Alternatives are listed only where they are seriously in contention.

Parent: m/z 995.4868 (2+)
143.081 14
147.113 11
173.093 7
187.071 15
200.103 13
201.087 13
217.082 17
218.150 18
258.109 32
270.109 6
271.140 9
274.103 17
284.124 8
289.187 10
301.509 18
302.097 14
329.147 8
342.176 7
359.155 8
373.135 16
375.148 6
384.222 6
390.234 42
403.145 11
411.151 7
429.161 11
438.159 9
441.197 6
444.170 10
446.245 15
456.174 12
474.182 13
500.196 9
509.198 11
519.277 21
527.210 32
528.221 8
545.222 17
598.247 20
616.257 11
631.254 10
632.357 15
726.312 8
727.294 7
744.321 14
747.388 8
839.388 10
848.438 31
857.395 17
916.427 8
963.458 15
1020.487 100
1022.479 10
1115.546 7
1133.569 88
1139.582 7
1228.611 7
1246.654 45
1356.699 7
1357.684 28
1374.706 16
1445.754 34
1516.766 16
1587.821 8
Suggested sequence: TDGEAAAQLLGDTDLETAAK (99%)
Mods: none; Theoretical neutral mass: 1988.9538 Da; Bonds covered: 18 of 19; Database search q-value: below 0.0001; Residues the ladder does not order: T1-D2
Fragment ions: 147.113: y1 | 218.150: y2 | 289.187: y3 | 390.234: y4 | 519.277: y5 | 632.357: y6 | 747.388: y7 | 848.438: y8 | 963.458: y9 | 1020.487: y10 | 1133.569: y11 | 1246.654: y12 | 1374.706: y13 | 1445.754: y14 | 1516.766: y15 | 1587.821: y16 | 217.082: b2 | 274.103: b3 | 403.145: b4 | 474.182: b5 | 545.222: b6 | 616.257: b7 | 744.321: b8 | 857.395: b9 | 1115.546: y11-18 | 1356.699: y13-18 | 1357.684: y13-17 | 456.174: b5-18 | 527.210: b6-18 | 598.247: b7-18 | 726.312: b8-18 | 727.294: b8-17 | 839.388: b9-18 | 375.148: a4 | 143.081: internal-AA | 173.093: internal-TA | 187.071: internal-GE | 200.103: internal-AQ | 201.087: internal-EA | 258.109: internal-GEA | 271.140: internal-AAQ | 302.097: internal-DGE | 329.147: internal-GEAA | 342.176: internal-AAAQ | 373.135: internal-DGEA | 384.222: internal-AAQL

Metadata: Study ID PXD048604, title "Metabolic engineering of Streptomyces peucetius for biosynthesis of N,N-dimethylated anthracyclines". The sample was obtained from Streptomyces peucetius subsp. caesius. Proteins were subjected to digestion with trypsin. MS instrument: Q Exactive HF | fragmentation: HCD.